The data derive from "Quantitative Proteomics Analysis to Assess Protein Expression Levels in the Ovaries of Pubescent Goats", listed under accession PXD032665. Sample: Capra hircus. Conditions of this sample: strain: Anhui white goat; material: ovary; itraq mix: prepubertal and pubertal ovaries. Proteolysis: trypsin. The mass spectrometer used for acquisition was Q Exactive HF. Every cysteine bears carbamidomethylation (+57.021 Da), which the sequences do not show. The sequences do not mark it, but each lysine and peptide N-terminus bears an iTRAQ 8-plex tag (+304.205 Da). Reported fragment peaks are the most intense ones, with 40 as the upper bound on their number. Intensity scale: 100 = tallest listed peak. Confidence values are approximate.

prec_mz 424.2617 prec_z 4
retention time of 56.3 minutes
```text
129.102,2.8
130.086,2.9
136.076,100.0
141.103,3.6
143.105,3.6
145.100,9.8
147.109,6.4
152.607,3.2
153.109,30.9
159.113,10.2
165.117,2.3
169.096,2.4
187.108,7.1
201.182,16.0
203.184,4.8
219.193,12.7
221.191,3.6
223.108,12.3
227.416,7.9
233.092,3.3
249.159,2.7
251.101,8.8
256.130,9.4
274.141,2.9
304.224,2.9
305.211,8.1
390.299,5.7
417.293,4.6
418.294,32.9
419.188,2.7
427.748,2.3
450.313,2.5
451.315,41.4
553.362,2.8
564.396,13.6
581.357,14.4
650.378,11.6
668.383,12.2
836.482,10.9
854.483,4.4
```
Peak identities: y(1) 451.32; y(2) 564.40; b(1) 418.29; b(2) 581.36; b(3) 668.38; b(5) 854.48; b(3)-H2O 650.38; b(5)-H2O 836.48; a(1) 390.30; a(2) 553.36; internal SV-CO 159.11; internal SV-H2O 169.10; internal SV 187.11; internal YS-CO 223.11; internal YS-H2O 233.09; internal YS 251.10; imm. Y 136.08; intact tag 305.21
Potential peptides:
#1 LYSVSYLLK [0.99]
Share of listed intensity explained: 68%; Backbone bonds with an ion: 6 of 8; Precursor neutral mass: 1693.018 Da; Order taken from the database: V4-S5, Y6-L7